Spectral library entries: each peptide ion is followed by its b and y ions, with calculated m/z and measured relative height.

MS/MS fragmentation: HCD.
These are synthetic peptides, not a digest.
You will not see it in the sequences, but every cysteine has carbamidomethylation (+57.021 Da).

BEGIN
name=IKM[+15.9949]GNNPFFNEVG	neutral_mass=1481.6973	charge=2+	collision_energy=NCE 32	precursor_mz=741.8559
|peak_mz|I(rel)|Annotation|
|-----|-----|-----|
|175.1077|59|y2|
|242.1863|43|b2|
|304.1503|6|y3|
|337.6682|5|b6^2|
|386.1945|24|b7^2|
|389.2217|11|b3|
|418.1932|7|y4|
|459.7287|19|b8^2|
|533.2629|21|b9^2|
|560.2861|25|b5|
|565.2617|2|y5|
|590.2844|45|b10^2|
|654.8057|74|b11^2|
|674.3290|100|b6|
|771.3818|8|b7|
|809.3828|26|y7|
|918.4502|68|b8|
|1065.5186|43|b9|
|1179.5615|25|b10|
|1308.6041|32|b11|
END

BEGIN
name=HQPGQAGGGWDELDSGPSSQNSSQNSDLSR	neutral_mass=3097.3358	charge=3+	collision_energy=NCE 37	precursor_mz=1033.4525
|peak_mz|I(rel)|Annotation|
|-----|-----|-----|
|175.1190|100|y1|
|262.1510|43|y2|
|266.1248|68|b2|
|375.2350|82|y3|
|548.2576|20|b5|
|577.2940|42|y5|
|619.2947|22|b6|
|691.3369|55|y6|
|790.3591|15|b9|
|819.3955|14|y7|
|906.4276|86|y8|
|976.4384|21|b10|
|993.4596|84|y9|
|1091.4653|35|b11|
|1107.5026|79|y10|
|1183.5100|16|y22^2|
|1220.5079|36|b12|
|1235.5610|34|y11|
|1322.5931|20|y12|
|1506.6779|17|y14|
END

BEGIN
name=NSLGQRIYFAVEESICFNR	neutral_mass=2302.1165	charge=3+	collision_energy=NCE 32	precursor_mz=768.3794
|peak_mz|I(rel)|Annotation|
|-----|-----|-----|
|175.1190|37|y1|
|202.0822|14|b2|
|289.1619|11|y2|
|315.1663|17|b3|
|436.2303|24|y3|
|466.7511|12|b8^2|
|575.8038|19|b10^2|
|596.2609|78|y4|
|656.3475|16|b6|
|686.3217|11|y11^2|
|709.3450|33|y5|
|769.4315|12|b7|
|796.3770|100|y6|
|925.4196|76|y7|
|932.4948|36|b8|
|994.9860|29|y16^2|
|1051.5281|31|y17^2|
|1054.4623|95|y8|
|1079.5632|40|b9|
|1150.6003|71|b10|
|1153.5306|32|y9|
|1224.5677|23|y10|
|1249.6688|36|b11|
|1378.7114|18|b12|
END

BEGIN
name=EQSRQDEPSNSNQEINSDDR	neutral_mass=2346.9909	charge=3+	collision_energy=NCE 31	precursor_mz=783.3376
|peak_mz|I(rel)|Annotation|
|-----|-----|-----|
|175.1190|15|y1|
|258.1085|12|b2|
|290.1459|33|y2|
|345.1405|1|b3|
|360.1696|1|y6^2|
|405.1729|8|y3|
|437.1885|4|b7^2|
|485.7149|2|b8^2|
|488.7202|4|y8^2|
|492.2049|28|y4|
|501.2416|5|b4|
|529.2309|5|b9^2|
|545.7416|3|y9^2|
|586.2523|4|b10^2|
|606.2478|90|y5|
|629.7684|12|b11^2|
|646.2791|2|y11^2|
|686.7899|6|b12^2|
|719.3318|79|y6|
|738.3215|34|y13^2|
|744.3271|27|b6|
|750.8191|13|b13^2|
|815.3404|9|b14^2|
|848.3745|71|y7|
|871.8824|2|b15^2|
|873.3697|100|b7|
|970.4225|2|b8|
|976.4330|29|y8|
|1045.9521|7|y18^2|
|1057.4545|15|b9|
|1090.4760|18|y9|
|1171.4974|14|b10|
|1177.5079|12|y10|
|1258.5294|7|b11|
|1291.5509|4|y11|
|1372.5724|5|b12|
|1378.5829|2|y12|
|1475.6357|1|y13|
END